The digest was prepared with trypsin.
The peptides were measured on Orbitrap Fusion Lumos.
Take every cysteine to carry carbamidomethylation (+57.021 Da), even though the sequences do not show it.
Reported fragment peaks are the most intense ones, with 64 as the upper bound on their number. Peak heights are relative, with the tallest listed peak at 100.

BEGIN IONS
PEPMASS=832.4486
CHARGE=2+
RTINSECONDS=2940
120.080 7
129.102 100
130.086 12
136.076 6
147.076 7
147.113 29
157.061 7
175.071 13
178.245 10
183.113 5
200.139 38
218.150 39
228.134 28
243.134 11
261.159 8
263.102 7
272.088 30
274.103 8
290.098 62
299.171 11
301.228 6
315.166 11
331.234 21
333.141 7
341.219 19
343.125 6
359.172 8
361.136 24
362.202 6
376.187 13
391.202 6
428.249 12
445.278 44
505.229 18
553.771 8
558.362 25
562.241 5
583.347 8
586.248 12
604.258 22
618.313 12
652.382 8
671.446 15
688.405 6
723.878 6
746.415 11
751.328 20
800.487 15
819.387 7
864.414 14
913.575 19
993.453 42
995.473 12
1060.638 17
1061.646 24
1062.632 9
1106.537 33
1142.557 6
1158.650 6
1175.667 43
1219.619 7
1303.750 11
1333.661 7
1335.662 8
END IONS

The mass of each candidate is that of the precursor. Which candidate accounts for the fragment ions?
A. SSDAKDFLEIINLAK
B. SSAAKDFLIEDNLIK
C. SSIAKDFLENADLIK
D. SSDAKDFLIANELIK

Answer: A (SSDAKDFLEIINLAK).

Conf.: 99%
Fragment annotation: 120.080 immonium F | 129.102 y1-H2O | 130.086 y1-NH3 | 147.076 a2 | 147.113 y1 | 157.061 b2-H2O | 175.071 b2 | 200.139 y2-H2O | 218.150 y2 | 228.134 internal IN | 243.134 internal LE | 261.159 internal FL | 263.102 internal DF | 272.088 b3-H2O | 274.103 internal SDA | 290.098 b3 | 299.171 internal NLA | 315.166 internal DAK | 331.234 y3 | 333.141 a4 | 341.219 internal IIN | 343.125 b4-H2O | 361.136 b4 | 376.187 internal DFL | 428.249 y4-NH3 | 445.278 y4 | 505.229 internal DFLE | 553.771 b10++ | 558.362 y5 | 586.248 b6-H2O | 604.258 b6 | 652.382 y11++ | 671.446 y6 | 723.878 b13++ | 751.328 b7 | 800.487 y7 | 864.414 b8 | 913.575 y8 | 993.453 b9 | 1060.638 y9 | 1106.537 b10 | 1158.650 y10-NH3 | 1175.667 y10 | 1219.619 b11 | 1303.750 y11 | 1333.661 b12